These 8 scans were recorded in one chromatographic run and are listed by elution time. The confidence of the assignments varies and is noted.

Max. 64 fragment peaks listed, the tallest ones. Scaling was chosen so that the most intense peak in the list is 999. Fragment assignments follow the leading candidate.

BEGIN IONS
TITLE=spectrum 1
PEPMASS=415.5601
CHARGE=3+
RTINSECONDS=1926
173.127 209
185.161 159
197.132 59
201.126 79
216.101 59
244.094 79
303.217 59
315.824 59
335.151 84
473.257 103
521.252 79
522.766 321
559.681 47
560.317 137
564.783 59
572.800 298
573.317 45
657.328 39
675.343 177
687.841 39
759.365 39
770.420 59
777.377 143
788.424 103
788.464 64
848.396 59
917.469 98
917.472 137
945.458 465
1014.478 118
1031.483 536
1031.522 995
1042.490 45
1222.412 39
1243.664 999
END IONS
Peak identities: none
Proposed peptides: unknown
Measured neutral mass: 1243.658 Da

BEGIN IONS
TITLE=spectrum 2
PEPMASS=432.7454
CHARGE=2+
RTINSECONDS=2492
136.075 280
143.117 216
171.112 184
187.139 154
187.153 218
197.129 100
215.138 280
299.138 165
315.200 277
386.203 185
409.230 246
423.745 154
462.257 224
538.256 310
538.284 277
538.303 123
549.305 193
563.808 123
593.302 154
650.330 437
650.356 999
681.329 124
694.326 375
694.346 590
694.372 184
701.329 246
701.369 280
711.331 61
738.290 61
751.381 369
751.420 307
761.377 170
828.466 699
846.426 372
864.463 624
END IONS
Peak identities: 650.356 [y6+]; 215.138 [b2+]; 315.200 [y3+]; 549.305 [y5+]; 423.745 [precursor-H2O++]; 197.129 [b2-H2O+]
Proposed peptides: {"LTTSFPAK": 0.50}
Measured neutral mass: 863.476 Da

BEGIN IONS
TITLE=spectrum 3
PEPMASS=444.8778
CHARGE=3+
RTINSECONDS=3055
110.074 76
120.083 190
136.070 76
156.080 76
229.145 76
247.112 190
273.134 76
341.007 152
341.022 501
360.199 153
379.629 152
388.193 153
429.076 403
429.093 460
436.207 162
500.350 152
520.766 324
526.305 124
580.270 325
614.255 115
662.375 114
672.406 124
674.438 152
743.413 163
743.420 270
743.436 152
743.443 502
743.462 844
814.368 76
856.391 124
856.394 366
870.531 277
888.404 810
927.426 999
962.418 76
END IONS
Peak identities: 927.426 [y7+]; 580.270 [y4+]; 520.766 [y8++]; 120.083 [imm(F)]; 388.193 [b3-H2O+]; 856.391 [y6+]
Proposed peptides: {"EYLAFEMHHR": 0.55}
Measured neutral mass: 1331.612 Da

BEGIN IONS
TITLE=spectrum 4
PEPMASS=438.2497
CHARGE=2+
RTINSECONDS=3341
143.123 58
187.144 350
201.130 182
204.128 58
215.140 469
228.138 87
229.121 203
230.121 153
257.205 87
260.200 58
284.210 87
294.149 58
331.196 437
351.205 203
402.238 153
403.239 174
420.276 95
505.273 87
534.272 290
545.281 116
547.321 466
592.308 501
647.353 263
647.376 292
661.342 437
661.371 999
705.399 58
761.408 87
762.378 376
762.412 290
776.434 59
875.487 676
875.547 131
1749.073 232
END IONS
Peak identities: none
Proposed peptides: unidentified
Measured neutral mass: 874.485 Da

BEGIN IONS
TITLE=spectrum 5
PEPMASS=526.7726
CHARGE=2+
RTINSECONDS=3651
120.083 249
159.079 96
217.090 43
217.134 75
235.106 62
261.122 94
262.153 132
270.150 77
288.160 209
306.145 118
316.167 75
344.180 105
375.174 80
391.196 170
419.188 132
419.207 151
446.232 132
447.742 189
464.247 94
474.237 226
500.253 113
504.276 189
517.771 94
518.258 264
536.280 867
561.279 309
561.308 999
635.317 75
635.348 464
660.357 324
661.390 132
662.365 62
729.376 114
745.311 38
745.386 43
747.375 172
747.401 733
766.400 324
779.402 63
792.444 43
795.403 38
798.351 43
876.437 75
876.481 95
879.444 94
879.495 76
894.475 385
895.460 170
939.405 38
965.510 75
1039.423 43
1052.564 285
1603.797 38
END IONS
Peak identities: 747.401 [y6+]; 894.475 [y7+]; 518.258 [precursor-NH3++]; 120.083 [imm(F)]; 447.742 [y7++]; 306.145 [b3+]; 159.079 [b2+]; 517.771 [precursor-H2O++]; 635.317 [b6+]; 965.510 [y8+]
Proposed peptides: {"SAFETVRDK": 0.35}
Measured neutral mass: 1051.531 Da

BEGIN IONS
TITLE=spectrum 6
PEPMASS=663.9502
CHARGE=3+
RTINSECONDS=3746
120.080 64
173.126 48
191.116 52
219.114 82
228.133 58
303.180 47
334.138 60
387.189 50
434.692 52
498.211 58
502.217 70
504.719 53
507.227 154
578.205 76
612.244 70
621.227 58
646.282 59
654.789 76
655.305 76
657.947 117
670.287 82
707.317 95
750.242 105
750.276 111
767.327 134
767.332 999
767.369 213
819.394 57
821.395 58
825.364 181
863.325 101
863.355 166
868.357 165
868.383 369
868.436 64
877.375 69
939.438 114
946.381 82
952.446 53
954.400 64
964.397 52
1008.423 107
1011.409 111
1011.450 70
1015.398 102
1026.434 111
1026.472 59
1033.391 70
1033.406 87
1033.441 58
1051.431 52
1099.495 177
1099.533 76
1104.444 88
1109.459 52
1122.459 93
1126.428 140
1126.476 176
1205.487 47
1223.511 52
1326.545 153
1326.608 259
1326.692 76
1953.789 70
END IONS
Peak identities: none
Proposed peptides: unassigned
Measured neutral mass: 1988.829 Da

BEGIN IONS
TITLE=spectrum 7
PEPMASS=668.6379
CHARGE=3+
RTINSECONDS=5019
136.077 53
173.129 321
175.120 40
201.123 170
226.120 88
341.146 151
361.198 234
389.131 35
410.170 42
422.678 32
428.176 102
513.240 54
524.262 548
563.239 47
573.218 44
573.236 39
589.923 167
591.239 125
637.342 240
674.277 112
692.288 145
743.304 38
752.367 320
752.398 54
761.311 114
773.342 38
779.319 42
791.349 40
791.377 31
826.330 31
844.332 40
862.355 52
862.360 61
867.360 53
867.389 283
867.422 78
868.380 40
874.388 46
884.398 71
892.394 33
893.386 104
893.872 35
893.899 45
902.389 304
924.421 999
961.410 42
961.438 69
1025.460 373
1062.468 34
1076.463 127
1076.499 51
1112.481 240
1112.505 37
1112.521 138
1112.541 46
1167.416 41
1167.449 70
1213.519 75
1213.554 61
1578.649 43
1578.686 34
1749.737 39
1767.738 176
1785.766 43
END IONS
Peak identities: none
Proposed peptides: no confident match
Measured neutral mass: 2002.892 Da

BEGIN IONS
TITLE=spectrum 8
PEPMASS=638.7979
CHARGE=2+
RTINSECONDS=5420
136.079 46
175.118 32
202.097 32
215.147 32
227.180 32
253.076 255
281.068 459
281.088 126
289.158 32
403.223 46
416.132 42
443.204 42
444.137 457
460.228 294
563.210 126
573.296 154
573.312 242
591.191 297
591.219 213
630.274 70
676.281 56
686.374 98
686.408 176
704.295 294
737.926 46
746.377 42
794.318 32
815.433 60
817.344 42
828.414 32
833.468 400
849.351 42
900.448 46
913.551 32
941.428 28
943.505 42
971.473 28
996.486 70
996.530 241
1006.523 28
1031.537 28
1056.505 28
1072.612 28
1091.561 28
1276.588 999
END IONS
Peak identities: none
Proposed peptides: no reliable match
Measured neutral mass: 1275.581 Da

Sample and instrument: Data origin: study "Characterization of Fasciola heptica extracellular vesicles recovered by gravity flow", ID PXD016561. The origin of the sample is Fasciola hepatica. Sample details: material: extracellular vesicles from excretory-secretory products; time: adult stage, 5 h culture; extract: gravity flow dialysis isolation. Digested with trypsin.